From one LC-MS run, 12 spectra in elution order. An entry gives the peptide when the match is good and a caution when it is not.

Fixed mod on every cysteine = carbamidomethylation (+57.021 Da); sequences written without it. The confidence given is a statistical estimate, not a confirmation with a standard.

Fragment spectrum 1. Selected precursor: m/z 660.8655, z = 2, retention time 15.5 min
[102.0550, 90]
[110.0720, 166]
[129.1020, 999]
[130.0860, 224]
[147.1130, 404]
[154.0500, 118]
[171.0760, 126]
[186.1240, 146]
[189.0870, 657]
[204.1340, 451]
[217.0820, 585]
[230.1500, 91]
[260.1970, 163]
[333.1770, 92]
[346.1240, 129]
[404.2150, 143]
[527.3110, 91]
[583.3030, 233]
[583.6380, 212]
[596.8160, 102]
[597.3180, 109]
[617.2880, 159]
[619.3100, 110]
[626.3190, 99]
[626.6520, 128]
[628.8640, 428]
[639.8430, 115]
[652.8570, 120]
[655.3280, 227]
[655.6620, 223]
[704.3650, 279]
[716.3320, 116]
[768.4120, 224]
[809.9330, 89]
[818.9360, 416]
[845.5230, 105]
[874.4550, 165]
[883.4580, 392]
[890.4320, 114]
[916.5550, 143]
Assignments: immonium E (102.0550), y1-H2O (129.1020), y1-NH3 (130.0860), y1 (147.1130), y2 (260.1970), y10(2+) (596.8160), y10(2+) isotope (597.3180), parent-CH4SO(2+) (628.8640), y8 (916.5550)
Putative peptide: KM[+15.9949]EQTKDALLK
Estimated probability: 0.90
Monoisotopic mass: 1319.7119 Da
Matched intensity: 30%
Cleavages seen: 4 of 10
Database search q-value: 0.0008
Neutral mass: 1319.716 Da
Order taken from the database: M2-E3, Q4-L9

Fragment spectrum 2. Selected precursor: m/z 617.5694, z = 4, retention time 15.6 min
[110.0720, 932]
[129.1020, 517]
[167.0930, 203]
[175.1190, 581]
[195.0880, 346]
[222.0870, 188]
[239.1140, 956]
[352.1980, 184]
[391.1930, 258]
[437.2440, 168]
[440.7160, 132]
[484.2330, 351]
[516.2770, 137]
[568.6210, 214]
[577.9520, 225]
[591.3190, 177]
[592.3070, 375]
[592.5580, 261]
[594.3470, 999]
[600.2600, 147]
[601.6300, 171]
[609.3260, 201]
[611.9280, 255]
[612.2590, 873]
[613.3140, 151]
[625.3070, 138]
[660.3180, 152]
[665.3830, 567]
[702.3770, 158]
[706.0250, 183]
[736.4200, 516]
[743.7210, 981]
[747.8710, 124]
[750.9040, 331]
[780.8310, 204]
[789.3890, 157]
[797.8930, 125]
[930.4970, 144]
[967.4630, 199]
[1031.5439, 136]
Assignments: immonium H (110.0720), int. GH-CO (167.0930), y1 (175.1190), int. GH (195.0880), b2 (239.1140), b3 (352.1980), y8(2+) (437.2440), b7(2+) (440.7160), b8(2+) (484.2330), y10(2+) (516.2770), b16(3+) (577.9520), y22(4+) (592.3070), y22(4+) isotope (592.5580), y5 (594.3470), b17(3+) (601.6300), y12(2+) (609.3260), parent-NH3(4+) (613.3140), b18(3+) (625.3070), b12-H2O(2+) (660.3180), y6 (665.3830), y14(2+) (702.3770), y20(3+) (706.0250), y7 (736.4200), y21(3+) (743.7210), y15(2+) (750.9040), b15-NH3(2+) (789.3890), b15(2+) (797.8930), y9 (930.4970), b8 (967.4630), y10 (1031.5439)
Putative peptide: THLDRQESPSVSVTGHAAPGHKR
Estimated probability: 0.99
Monoisotopic mass: 2466.2476 Da
Matched intensity: 77%
Cleavages seen: 14 of 22
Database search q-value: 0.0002
Neutral mass: 2466.248 Da
Order taken from the database: D4-E7, S10-V11, S12-V13, P19-K22

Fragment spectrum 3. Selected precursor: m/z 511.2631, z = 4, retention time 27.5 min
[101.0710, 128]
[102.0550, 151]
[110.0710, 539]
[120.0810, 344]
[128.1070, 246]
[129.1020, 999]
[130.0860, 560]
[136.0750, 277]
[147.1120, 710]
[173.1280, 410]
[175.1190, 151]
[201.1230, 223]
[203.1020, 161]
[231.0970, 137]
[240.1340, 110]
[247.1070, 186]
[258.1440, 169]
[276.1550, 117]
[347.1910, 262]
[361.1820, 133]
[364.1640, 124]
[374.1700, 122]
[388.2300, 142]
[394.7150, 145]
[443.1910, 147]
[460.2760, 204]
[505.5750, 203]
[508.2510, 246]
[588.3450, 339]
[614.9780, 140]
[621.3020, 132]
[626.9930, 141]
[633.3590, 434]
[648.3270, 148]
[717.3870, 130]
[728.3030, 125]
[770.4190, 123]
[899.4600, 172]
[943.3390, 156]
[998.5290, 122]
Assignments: immonium E (102.0550), immonium H (110.0710), immonium F (120.0810), y1-H2O (129.1020), y1-NH3 (130.0860), y1 (147.1120), a2 (173.1280), b2 (201.1230), int. TE-CO (203.1020), int. TE (231.0970), b7-H2O(2+) (347.1910), int. EHP (364.1640), int. PEF (374.1700), y5 (633.3590), y17(3+) (648.3270), y6 (770.4190), y7 (899.4600), y8 (998.5290)
Putative peptide: VTEARPGSM[+15.9949]VVEHPEFLK
Estimated probability: 0.90
Monoisotopic mass: 2041.0303 Da
Matched intensity: 60%
Cleavages seen: 7 of 17
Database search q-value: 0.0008
Neutral mass: 2041.023 Da
Order taken from the database: E3-V10, P14-L17

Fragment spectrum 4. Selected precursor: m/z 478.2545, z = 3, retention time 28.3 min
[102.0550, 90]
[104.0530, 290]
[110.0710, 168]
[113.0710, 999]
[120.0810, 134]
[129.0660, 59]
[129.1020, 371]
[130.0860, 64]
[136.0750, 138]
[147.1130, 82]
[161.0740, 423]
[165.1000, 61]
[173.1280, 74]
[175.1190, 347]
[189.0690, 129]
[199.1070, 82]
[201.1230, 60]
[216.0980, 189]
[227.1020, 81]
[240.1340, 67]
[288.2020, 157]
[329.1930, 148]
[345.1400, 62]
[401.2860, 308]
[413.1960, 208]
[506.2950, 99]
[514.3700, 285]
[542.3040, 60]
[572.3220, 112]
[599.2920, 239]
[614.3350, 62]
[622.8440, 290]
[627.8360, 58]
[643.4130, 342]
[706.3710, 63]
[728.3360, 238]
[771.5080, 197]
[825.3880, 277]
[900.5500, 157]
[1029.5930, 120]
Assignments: immonium E (102.0550), immonium M (104.0530), a2 (161.0740), y1 (175.1190), b2 (189.0690), int. TN (216.0980), y2 (288.2020), int. TNE (345.1400), y3 (401.2860), y8-H2O(2+) (506.2950), y4 (514.3700), y9(2+) (572.3220), y10-NH3(2+) (614.3350), y10(2+) (622.8440), y5 (643.4130), y6 (771.5080), y7 (900.5500), y8 (1029.5930)
Putative peptide: GMTNEEKEILIR
Estimated probability: 0.99
Monoisotopic mass: 1431.7392 Da
Matched intensity: 50%
Cleavages seen: 10 of 11
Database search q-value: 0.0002
Neutral mass: 1431.742 Da
Order taken from the database: G1-M2

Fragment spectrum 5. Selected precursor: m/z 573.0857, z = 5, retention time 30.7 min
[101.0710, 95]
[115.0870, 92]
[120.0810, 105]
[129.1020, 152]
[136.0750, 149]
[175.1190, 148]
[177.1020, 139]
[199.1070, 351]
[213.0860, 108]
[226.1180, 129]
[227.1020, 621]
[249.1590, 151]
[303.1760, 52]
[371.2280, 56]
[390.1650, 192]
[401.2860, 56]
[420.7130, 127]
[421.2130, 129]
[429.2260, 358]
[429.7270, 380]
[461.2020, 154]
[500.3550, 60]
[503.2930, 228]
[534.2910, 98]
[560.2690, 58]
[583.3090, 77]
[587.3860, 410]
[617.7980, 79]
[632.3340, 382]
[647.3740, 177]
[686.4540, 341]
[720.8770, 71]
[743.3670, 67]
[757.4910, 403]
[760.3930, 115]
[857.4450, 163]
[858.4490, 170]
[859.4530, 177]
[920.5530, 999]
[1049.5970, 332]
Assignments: immonium Q (101.0710), immonium F (120.0810), y1 (175.1190), a2 (177.1020)
Putative peptide: GFQLGALDTHRRDPDPNSAECLHVR
Estimated probability: 0.60
Neutral mass: 2860.392 Da
Probable co-eluting peptide: LYKELPDPQESIQR, charge 3, m/z 572.64; its peaks: y2 (303.1760), y4 (503.2930), b4 (534.2910), y5 (632.3340), b5 (647.3740), y6 (760.3930), y7 (857.4450), b7 (859.4530)

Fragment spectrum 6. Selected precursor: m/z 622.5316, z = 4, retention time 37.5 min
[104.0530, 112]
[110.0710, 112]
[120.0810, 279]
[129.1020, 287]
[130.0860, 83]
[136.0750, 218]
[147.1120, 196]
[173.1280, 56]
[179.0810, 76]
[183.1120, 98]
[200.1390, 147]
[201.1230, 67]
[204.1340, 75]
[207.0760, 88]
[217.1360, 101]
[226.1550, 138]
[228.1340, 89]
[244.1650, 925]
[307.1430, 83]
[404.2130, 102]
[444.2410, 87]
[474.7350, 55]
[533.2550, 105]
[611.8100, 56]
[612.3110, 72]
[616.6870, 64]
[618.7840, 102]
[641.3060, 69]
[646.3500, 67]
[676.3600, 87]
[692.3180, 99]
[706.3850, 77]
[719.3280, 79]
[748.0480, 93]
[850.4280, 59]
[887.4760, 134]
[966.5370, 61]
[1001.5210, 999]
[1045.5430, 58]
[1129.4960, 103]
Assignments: immonium M (104.0530), immonium H (110.0710), immonium F (120.0810), y1-H2O (129.1020), y1-NH3 (130.0860), immonium Y (136.0750), y1 (147.1120), y2 (307.1430), y10(2+) (618.7840), y11(2+) (692.3180)
Putative peptide: TPYHFPTMEFTENNDRTVCK
Estimated probability: 0.60
Neutral mass: 2486.097 Da

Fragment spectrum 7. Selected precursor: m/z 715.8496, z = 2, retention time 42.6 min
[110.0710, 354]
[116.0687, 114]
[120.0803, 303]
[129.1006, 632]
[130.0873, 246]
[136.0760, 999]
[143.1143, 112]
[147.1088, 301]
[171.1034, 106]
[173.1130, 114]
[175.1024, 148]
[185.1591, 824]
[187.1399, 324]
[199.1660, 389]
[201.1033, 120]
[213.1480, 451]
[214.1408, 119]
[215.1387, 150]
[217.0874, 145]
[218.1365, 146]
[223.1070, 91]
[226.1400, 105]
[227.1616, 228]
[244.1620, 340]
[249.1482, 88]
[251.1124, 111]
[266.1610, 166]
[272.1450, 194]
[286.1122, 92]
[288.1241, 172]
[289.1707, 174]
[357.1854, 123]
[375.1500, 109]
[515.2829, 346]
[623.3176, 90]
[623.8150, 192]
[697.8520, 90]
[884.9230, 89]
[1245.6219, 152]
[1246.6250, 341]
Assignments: immonium H (110.0710), y1-H2O (129.1006), y1-NH3 (130.0873), b2 (215.1387), a3 (244.1620), y2-H2O (266.1610)
Putative peptide: TLGLCGMVWEHK
Estimated probability: 0.60
Neutral mass: 1429.685 Da

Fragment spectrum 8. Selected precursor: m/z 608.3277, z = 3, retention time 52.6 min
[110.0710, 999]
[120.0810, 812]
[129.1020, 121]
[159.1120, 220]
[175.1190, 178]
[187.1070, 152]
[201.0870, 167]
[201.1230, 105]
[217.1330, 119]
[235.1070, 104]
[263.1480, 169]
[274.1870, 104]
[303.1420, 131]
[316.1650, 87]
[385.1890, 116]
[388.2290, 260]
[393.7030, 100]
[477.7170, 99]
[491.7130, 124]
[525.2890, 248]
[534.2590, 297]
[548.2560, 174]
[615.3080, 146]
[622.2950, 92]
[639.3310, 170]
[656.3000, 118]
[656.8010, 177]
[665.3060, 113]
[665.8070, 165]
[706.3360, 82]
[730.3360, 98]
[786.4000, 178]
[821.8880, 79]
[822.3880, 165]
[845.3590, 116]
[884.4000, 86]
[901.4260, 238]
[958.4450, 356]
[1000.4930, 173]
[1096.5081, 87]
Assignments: immonium H (110.0710), immonium F (120.0810), y1-H2O (129.1020), b2 (201.0870), b7 (730.3360)
Putative peptide: EAVPFEGVQDLHIQIK
Estimated probability: 0.60
Neutral mass: 1821.961 Da

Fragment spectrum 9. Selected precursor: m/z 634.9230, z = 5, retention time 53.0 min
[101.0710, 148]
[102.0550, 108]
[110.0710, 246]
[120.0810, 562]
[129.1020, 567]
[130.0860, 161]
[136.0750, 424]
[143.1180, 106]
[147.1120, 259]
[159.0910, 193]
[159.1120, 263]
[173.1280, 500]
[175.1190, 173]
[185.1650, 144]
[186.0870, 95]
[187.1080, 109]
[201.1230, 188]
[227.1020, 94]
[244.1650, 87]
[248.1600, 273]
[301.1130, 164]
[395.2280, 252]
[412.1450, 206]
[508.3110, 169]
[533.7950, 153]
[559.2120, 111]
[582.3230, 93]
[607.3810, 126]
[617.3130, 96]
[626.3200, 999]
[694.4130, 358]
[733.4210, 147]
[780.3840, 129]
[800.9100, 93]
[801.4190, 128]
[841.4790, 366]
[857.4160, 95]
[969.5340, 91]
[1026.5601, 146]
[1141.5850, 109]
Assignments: immonium E (102.0550), immonium H (110.0710), y1 (175.1190), y10(2+) (533.7950), y11(2+) (582.3230), y9 (969.5340)
Putative peptide: THAAGTPSEPSATVTIEELDPPPAPTLTVDR
Estimated probability: 0.60
Neutral mass: 3169.579 Da

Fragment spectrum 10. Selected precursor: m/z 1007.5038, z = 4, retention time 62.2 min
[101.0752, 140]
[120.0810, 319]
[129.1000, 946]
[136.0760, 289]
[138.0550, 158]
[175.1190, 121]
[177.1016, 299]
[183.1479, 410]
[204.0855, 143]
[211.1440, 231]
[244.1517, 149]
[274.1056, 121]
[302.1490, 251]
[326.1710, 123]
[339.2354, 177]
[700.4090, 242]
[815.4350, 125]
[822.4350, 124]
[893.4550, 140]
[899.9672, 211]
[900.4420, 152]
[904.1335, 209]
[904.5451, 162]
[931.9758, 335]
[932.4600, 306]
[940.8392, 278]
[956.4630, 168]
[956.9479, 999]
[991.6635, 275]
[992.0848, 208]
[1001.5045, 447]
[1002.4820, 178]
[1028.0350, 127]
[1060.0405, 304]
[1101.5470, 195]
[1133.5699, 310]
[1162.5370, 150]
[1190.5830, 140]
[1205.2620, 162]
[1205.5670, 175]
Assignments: immonium F (120.0810), y1 (175.1190), a2 (177.1016), b3 (302.1490), y6 (700.4090), y7 (815.4350), b24(3+) (904.1335), y17(2+) (931.9758), y9 (1001.5045), y20-CH4SO(2+) (1028.0350), y20(2+) (1060.0405), y21(2+) (1133.5699)
Putative peptide: GFPIKEDFLEQSEQLFGAKPM[+15.9949]SLTGMKGEDLANINR
Estimated probability: 0.55
Alternatives: GFPIKEDFLEQSEQLFGAKPMSLTGM[+15.9949]KGEDLANINR, probability 0.35
The doubt is over which residue is modified.
Neutral mass: 4025.986 Da

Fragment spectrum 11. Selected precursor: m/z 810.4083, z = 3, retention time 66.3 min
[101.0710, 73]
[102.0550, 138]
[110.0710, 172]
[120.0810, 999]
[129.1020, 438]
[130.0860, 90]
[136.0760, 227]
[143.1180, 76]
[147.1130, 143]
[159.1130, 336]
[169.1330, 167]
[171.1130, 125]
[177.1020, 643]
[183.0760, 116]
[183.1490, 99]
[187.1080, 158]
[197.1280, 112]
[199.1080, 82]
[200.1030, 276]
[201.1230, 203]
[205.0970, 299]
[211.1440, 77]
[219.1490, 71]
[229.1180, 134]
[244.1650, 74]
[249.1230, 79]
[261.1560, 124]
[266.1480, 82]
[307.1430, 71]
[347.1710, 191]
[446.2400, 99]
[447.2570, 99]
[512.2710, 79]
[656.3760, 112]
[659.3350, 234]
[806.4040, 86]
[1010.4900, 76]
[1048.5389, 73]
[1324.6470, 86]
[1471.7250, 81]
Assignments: immonium E (102.0550), immonium F (120.0810), y1-H2O (129.1020), y1-NH3 (130.0860), y1 (147.1130), int. SV-CO (159.1130), int. PT-CO (171.1130), a2 (177.1020), int. SV (187.1080), int. PT (199.1080), b2 (205.0970), y2 (261.1560), y4 (447.2570), int. PTLEA (512.2710), y6 (659.3350), y7 (806.4040), y9 (1010.4900), y19(2+) (1048.5389), y12 (1324.6470), y13 (1471.7250)
Putative peptide: GFEPTLEALFGKEGFFPDSVNK
Estimated probability: 0.90
Monoisotopic mass: 2428.1951 Da
Matched intensity: 64%
Cleavages seen: 10 of 21
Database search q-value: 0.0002
Neutral mass: 2428.203 Da
Order taken from the database: G1-F2, P4-L9, G11-E13, G14-F15, P17-D18, S19-V20

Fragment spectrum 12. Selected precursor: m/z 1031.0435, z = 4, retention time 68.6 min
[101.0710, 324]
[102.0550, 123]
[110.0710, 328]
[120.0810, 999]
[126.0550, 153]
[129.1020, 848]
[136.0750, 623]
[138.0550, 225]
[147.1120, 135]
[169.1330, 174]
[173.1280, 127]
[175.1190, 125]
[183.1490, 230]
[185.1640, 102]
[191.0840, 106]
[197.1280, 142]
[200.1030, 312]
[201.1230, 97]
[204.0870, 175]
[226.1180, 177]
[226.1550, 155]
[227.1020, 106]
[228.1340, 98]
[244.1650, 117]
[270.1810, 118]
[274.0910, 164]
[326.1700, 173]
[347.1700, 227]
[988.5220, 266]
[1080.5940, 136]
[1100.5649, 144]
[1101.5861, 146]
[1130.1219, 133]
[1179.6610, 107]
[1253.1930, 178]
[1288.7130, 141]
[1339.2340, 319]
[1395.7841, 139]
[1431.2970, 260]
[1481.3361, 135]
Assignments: immonium Q (101.0710), immonium E (102.0550), immonium H (110.0710), immonium F (120.0810), y1 (175.1190), a2 (191.0840), y9 (1100.5649)
Putative peptide: SMQGGLVGSDETVALTAFVVIALHHGLAVFPEKNSEQLR
Estimated probability: 0.60
Neutral mass: 4120.145 Da

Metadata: Proteolytic enzyme: trypsin. The instrument in this experiment was Q Exactive HF-X.